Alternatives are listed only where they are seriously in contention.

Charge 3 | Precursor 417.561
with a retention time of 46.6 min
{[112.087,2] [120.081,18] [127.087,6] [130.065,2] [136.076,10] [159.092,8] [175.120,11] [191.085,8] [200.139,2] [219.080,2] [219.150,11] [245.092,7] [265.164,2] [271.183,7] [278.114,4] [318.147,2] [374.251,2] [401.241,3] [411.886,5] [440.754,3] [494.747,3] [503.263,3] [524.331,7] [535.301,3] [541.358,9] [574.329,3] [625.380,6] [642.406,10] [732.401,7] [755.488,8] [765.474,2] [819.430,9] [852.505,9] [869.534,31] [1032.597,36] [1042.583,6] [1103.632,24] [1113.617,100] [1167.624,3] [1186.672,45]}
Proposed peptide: M(ox)AYNITPLRR
P(correct): 99%
Mods: oxidation on M1
Share of listed intensity explained: 43%
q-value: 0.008
Peak annotations: 1032.60 -> y8, 869.53 -> y7, 1103.63 -> y9, 175.12 -> y1, 642.41 -> y5, 136.08 -> immonium Y, 852.51 -> y7-NH3, 541.36 -> y4, 191.09 -> a2, 755.49 -> y6, 271.18 -> y4++, 524.33 -> y4-NH3, 625.38 -> y5-NH3, 411.89 -> precursor-NH3+++, 278.11 -> int YN, 219.08 -> b2, 112.09 -> immonium R-NH3, 318.15 -> b3-CH4SO

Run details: The sample material stems from Homo sapiens. Recorded for this sample: extract: MHC class I immunoprecipitated peptides. Enzyme: none (no digestion step). Mass spectrometer: orbitrap.